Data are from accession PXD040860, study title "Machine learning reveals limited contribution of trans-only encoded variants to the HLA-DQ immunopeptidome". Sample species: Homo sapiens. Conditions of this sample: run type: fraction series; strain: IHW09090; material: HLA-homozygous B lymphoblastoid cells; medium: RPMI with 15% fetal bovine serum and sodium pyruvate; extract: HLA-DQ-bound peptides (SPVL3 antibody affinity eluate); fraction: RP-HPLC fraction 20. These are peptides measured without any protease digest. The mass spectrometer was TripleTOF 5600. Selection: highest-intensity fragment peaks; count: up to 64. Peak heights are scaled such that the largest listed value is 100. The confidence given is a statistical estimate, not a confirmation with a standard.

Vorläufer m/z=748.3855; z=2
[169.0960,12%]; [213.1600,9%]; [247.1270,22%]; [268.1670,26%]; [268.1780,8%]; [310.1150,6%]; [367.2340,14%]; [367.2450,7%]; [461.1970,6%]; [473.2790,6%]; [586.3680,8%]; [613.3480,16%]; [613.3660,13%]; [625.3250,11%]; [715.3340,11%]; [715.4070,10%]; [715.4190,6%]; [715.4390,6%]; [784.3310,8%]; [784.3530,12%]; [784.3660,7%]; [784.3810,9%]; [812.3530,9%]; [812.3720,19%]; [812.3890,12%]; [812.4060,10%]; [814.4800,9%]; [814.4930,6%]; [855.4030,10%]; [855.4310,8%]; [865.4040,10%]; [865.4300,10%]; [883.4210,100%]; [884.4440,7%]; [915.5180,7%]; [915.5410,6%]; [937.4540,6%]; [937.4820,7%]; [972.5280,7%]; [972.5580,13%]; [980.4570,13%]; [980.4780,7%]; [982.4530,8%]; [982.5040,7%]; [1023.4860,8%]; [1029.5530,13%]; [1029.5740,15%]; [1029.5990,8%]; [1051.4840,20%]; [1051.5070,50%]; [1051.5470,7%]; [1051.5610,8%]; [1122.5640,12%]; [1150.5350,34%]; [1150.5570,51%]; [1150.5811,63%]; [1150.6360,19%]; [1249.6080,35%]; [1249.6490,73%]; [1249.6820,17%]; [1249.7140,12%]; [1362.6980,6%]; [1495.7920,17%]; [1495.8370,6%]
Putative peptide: APKGDEEGVPAVVID
Confidence: 99%
Modified residues: none | Chemical formula: C65H106N16O24 | Calculated monoisotopic mass: 1494.7566 Da | Precursor error: -0.1 ppm | Matched intensity: 42% | Bonds covered: 7 of 14 | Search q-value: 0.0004 | Organism: Homo sapiens | Measured neutral mass: 1494.756 Da | Residues whose order the peaks leave open: A1-P2, K3-G8, I14-D15
Labelled peaks: 169.0960 [b2], 247.1270 [y2], 268.1670 [internal-VPA], 367.2340 [internal-VPAV], 613.3480 [y6], 625.3250 [b13++], 784.3530 [b8], 865.4040 [b9-H2O], 883.4210 [b9], 980.4780 [b10], 1051.5070 [b11], 1150.5811 [b12], 1249.6490 [b13]